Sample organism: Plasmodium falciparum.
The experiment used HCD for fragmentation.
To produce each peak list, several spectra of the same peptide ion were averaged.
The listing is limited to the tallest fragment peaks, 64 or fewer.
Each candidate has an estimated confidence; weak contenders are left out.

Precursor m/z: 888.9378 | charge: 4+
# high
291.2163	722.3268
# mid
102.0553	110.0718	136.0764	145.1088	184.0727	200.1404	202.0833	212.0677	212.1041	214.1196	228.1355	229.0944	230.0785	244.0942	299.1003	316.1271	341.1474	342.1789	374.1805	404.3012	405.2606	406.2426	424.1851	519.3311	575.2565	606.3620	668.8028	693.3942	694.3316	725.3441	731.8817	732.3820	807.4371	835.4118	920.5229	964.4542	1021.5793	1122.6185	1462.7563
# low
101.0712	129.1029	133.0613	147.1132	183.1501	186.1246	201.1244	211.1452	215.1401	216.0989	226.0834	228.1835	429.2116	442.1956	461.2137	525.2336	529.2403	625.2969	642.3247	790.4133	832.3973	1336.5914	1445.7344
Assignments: y1 +K[iTRAQ4plex] 291.2163, y2 +D 406.2426, y3 +L 519.3311, y4 +S 606.3620, y5 +S 693.3942, y6 +N 807.4371, y7 +L 920.5229, y8 +T 1021.5793, y9 +T 1122.6185, y12 +PNE 1462.7563, y12²⁺ 731.8817, b2 +[iTRAQ4plex]-ND 374.1805, b3 +S 461.2137, b4 +N 575.2565, b5 +F 722.3268, b6 +L 835.4118, b7 +E 964.4542, b11 1336.5914, y6-NH3 790.4133, y12-NH3 1445.7344, a5 694.3316, int(IP-CO) 183.1501, int(SN-H2O) 184.0727, int(NV-CO) 186.1246, int(NI-CO) 200.1404, int(SL) 201.1244, int(SN) 202.0833, int(IP) 211.1452, int(PN) 212.1041, int(NV) 214.1196, int(TL) 215.1401, int(NE-CO) 216.0989, int(NE-H2O) 226.0834, int(NI) 228.1355, int(NN) 229.0944, int(NE) 244.0942, int(SNN) 316.1271, int(PNE) 341.1474, int(NNI) 342.1789, int(SNNI) 429.2116, int(PNET) 442.1956, immonium E 102.0553, cleaved tag 145.1088, y12²⁺ iso1 732.3820
Proposed peptides: {"[iTRAQ4plex]-NDSNFLEGSNNINVSNNIPNETTLNSSLDK[iTRAQ4plex]": "99%"}
PTMs: an iTRAQ 4-plex tag on the N-terminus and an iTRAQ 4-plex tag on K30
Calculated monoisotopic mass: 3551.7219 Da
Order taken from the database: N1-D2, G8-N11, I12-I18, P19-E21